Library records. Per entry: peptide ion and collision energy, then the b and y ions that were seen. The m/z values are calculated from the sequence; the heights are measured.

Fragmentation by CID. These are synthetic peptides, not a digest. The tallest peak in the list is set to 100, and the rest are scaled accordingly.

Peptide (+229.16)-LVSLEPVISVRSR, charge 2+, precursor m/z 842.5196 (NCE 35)
262.151 2 y2
343.254 29 b1
442.323 24 b2
457.283 2 y8++
517.320 2 y4
529.355 20 b3
604.353 7 y5
621.862 5 y11++
642.439 20 b4
671.396 5 y12++
711.948 20 b11++
717.437 7 y6
755.464 27 b12++
771.481 100 b5
816.505 2 y7
913.558 73 y8
967.603 7 b7
1042.600 10 y9
1080.687 10 b8
1155.684 7 y10
1167.719 2 b9
1242.716 15 y11
1341.785 12 y12
1422.888 7 b11
1509.920 24 b12

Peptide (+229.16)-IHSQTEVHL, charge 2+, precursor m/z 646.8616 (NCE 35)
269.161 27 y2
343.254 5 b1
348.206 1 b4++
368.229 9 y3
398.729 2 b5++
463.251 29 b6++
475.738 1 y8++
480.313 7 b2
497.272 2 y4
512.785 32 b7++
567.345 36 b3
581.314 91 b8++
598.320 6 y5
695.404 6 b4
796.451 4 b5
813.410 4 y7
925.494 39 b6
950.469 9 y8
1024.562 100 b7

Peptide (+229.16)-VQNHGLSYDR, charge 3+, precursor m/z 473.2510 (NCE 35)
175.119 21 y1
290.146 2 y2
329.239 7 b1
354.703 60 b4++
355.677 3 y6++
383.214 91 b5++
424.206 18 y7++
439.756 45 b6++
453.209 18 y3
457.297 22 b2
481.228 2 y8++
483.272 6 b7++
540.241 64 y4
545.257 2 y9++
571.340 52 b3
622.317 68 b9++
653.325 39 y5
708.399 3 b4
710.347 100 y6
847.406 2 y7

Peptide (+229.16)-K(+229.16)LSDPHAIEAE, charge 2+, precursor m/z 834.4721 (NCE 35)
532.261 1 y5
568.845 10 b6++
587.428 2 b1
604.364 27 b7++
660.906 22 b8++
700.512 2 b2
725.427 27 b9++
760.945 33 b10++
766.373 58 y7
787.544 2 b3
902.571 100 b4
1136.683 2 b6
1207.720 1 b7

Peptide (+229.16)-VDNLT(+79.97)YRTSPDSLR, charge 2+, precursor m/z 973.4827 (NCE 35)
288.203 4 y2
329.239 12 b1
375.235 80 y3
388.201 8 y7++
444.266 100 b2
490.262 6 y4
547.783 8 y9++
558.308 23 b3
586.289 41 b7++
587.315 90 y5
636.813 1 b8++
638.290 4 y10++
671.393 25 b4
674.347 19 y6
680.329 3 b9++
694.832 7 y11++
728.855 4 b10++
751.854 9 y12++
775.394 32 y7
786.369 16 b11++
809.367 11 y13++
829.885 11 b12++
852.407 7 b5
886.427 27 b13++
931.496 35 y8
1015.470 5 b6
1094.559 62 y9
1171.571 14 b7
1272.619 3 b8
1275.573 10 y10
1359.651 7 b9
1388.657 3 y11
1456.703 11 b10
1502.700 81 y12
1571.730 65 b11
1617.727 6 y13
1658.762 4 b12
1771.847 8 b13

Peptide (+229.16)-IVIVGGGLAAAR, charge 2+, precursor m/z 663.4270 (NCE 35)
246.156 5 y2
317.193 4 y3
343.254 3 b1
386.227 3 y9++
388.230 5 y4
442.323 4 b2
442.769 3 y10++
501.314 11 y5
555.407 3 b3
558.336 22 y6
615.357 96 y7
672.379 3 y8
711.497 70 b5
768.518 24 b6
771.447 3 y9
825.540 100 b7
884.531 4 y10
938.624 33 b8
983.600 5 y11
1009.661 48 b9
1080.698 33 b10
1151.735 30 b11

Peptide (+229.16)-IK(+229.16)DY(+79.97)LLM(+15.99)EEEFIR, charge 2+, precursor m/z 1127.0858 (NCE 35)
343.254 4 b1
435.271 13 y3
485.221 1 y7++
541.763 1 y8++
564.314 21 y4
598.305 1 y9++
642.872 4 b6++
693.357 24 y5
700.512 23 b2
716.390 7 b7++
719.820 2 y10++
777.333 1 y11++
780.911 7 b8++
815.539 100 b3
822.399 17 y6
845.432 4 b9++
909.954 6 b10++
955.962 32 y12++
969.435 24 y7
983.488 16 b11++
1040.030 22 b12++
1058.569 17 b4
1082.519 22 y8
1171.653 11 b5
1195.603 6 y9
1284.737 22 b6
1431.772 6 b7
1438.632 42 y10
1553.659 10 y11
1560.815 12 b8
1689.858 12 b9
1818.900 7 b10
1910.917 4 y12
1965.969 9 b11

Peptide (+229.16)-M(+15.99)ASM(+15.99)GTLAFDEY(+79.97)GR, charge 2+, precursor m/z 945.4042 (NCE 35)
377.206 13 b1
448.243 10 b2
475.170 21 y3
525.718 2 y8++
535.275 9 b3
576.242 2 y9++
604.213 74 y4
604.753 11 y10++
678.271 6 y11++
682.310 8 b4
719.240 31 y5
721.786 2 y12++
739.332 4 b5
757.305 7 y13++
840.379 12 b6
866.308 40 y6
937.345 100 y7
953.463 7 b7
1024.500 21 b8
1050.429 15 y8
1151.477 10 y9
1171.569 17 b9
1208.498 20 y10
1286.596 64 b10
1355.534 10 y11
1415.638 14 b11
1442.566 12 y12
1513.603 15 y13
1658.668 3 b12
1715.690 7 b13

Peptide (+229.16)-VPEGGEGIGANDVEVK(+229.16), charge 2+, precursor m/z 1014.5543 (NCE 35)
329.239 35 b1
376.276 29 y1
426.291 1 b2
475.344 32 y2
530.795 1 y8++
555.334 20 b3
587.337 2 y9++
604.387 23 y3
612.355 11 b4
669.377 5 b5
703.455 100 y4
737.391 3 y13++
798.419 31 b6
801.912 3 y14++
818.482 70 y5
850.439 90 y15++
855.441 13 b7
932.525 14 y6
968.525 35 b8
1003.562 7 y7
1025.547 5 b9
1060.584 40 y8
1096.584 19 b10
1173.668 6 y9
1210.627 6 b11
1230.689 27 y10
1325.653 44 b12
1359.732 4 y11
1416.753 6 y12
1424.722 8 b13
1473.775 18 y13
1553.765 12 b14
1602.817 1 y14
1652.833 10 b15
1699.870 72 y15

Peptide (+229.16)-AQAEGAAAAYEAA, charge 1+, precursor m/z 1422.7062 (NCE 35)
429.266 8 b2
500.303 10 b3
629.346 31 b4
686.367 27 b5
757.404 57 b6
828.441 72 b7
899.478 89 b8
970.516 99 b9
1133.579 59 b10
1262.621 100 b11
1333.659 72 b12